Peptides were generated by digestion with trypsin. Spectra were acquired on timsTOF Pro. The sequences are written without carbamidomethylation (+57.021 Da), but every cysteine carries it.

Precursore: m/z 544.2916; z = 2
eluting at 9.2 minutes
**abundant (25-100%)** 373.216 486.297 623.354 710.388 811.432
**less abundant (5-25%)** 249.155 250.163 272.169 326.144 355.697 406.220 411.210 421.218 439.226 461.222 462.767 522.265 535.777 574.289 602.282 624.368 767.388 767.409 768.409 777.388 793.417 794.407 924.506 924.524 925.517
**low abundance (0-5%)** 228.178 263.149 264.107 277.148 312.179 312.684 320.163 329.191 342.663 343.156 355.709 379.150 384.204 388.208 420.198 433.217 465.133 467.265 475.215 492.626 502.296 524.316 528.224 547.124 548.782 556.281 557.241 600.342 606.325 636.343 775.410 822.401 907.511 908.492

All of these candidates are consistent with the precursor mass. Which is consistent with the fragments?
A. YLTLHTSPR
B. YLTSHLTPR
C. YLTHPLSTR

Option: B; peptide: YLTSHLTPR. b and y ions matched: 7 for A, 12 for B and 6 for C.

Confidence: high, 99%
Interpreted peaks: 272.169: y2, 373.216: y3, 486.297: y4, 623.354: y5, 312.179: y5^2+, 710.388: y6, 355.697: y6^2+, 811.432: y7, 406.220: y7^2+, 924.524: y8, 462.767: y8^2+, 277.148: b2, 602.282: b5, 606.325: y5-17, 793.417: y7-18, 794.407: y7-17, 249.155: a2, 574.289: a5, 535.777: p-17^2+, 326.144: int(TSH), 439.226: int(LTSH)